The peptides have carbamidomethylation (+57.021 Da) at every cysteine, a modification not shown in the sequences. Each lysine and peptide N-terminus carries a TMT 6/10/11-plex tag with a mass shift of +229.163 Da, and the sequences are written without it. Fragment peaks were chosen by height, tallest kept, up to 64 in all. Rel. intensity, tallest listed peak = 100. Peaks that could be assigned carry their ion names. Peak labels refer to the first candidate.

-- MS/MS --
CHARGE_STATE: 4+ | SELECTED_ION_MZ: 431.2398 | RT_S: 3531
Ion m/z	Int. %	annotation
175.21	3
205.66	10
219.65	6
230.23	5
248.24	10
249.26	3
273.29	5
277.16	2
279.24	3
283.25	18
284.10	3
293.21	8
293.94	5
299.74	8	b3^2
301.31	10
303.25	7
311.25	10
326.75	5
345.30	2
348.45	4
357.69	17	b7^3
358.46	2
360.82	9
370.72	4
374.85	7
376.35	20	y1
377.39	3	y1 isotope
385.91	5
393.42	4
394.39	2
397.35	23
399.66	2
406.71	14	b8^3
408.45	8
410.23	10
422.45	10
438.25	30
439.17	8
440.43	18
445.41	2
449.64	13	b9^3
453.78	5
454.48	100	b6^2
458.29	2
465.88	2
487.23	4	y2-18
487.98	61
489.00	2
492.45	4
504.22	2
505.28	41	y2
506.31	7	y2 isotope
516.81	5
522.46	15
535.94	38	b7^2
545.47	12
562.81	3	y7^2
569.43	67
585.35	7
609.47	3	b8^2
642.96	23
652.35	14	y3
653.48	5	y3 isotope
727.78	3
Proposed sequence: RPDTAHYFEK, very strong
PTMs: only the fixed ones
Formula: C73[13C]8H122N18[15N]2O21
Calculated monoisotopic mass: 1720.9302 Da
Intensity explained: 38%
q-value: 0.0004
From protein: Uncharacterized protein (PAPYR_289, A0ABQ8UVY1)
Organism: Paratrimastix pyriformis
Observed mass: 1720.930 Da
Order not shown by the fragments: R1-D3, T4-H6

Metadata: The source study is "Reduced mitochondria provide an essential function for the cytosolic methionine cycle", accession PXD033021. The sample was obtained from Paratrimastix pyriformis. Experimental condition: material: cells; tmt channels: differential centrifugation subcellular fractions (LOPIT). Enzyme used for proteolysis: trypsin. The instrument in this experiment was Orbitrap Fusion; ions were fragmented by CID. Expect fragment mass errors of up to 0.5 m/z.